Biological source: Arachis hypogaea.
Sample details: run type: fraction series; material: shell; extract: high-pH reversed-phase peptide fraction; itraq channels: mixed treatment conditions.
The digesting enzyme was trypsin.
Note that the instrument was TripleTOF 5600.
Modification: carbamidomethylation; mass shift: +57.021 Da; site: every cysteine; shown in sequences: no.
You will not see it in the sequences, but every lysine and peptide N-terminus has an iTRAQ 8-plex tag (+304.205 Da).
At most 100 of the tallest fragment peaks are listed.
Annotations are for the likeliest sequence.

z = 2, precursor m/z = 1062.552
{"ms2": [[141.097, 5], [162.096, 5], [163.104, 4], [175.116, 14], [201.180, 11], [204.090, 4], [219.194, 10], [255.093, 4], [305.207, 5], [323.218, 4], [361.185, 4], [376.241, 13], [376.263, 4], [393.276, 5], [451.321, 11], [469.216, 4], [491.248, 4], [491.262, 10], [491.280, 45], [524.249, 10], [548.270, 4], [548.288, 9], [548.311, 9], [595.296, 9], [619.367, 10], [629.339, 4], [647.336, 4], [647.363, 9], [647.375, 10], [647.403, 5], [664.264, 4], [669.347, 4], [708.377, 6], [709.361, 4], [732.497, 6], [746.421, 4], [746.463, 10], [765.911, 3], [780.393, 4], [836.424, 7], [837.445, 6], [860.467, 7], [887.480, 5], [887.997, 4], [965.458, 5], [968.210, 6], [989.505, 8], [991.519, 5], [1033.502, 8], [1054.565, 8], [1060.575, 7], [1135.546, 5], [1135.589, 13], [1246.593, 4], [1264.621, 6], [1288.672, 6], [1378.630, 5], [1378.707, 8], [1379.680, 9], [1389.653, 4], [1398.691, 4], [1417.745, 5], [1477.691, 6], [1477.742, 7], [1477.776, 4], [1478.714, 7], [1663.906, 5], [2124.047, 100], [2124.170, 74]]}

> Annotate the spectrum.
175.116 -> y1 +R | 361.185 -> y3 +AD | 524.249 -> y4 +Y | 708.377 -> y6 +IA | 836.424 -> y7 +Q | 965.458 -> y8 +E | 1135.589 -> y10 +AV | 1264.621 -> y11 +E | 1477.742 -> y13 +VN | 491.280 -> b2 +AD | 548.288 -> b3 +G | 647.363 -> b4 +V | 746.421 -> b5 +V | 860.467 -> b6 +N | 989.505 -> b7 +E | 1060.575 -> b8 +A | 1288.672 -> b10 +VE | 1246.593 -> y11-18 | 780.393 -> y14-17^2 | 1398.691 -> b11-18

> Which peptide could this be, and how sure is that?
ADGVVNEAVEQIAYADR
Probability correct: 0.99
Lower-ranked matches: none in contention

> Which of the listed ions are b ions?
b2, b3, b4, b5, b6, b7, b8 and b10.

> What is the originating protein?
COBW domain-containing protein (DS421_19g669360, A0A6B9VBU7), residues 244 to 260 (shared; other genes: 1).

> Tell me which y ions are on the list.
y1, y3, y4, y6, y7, y8, y10, y11 and y13.

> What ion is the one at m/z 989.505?
The m/z 989.505 peak is b7, meaning the first 7 residues (ADGVVNE), charge 1+.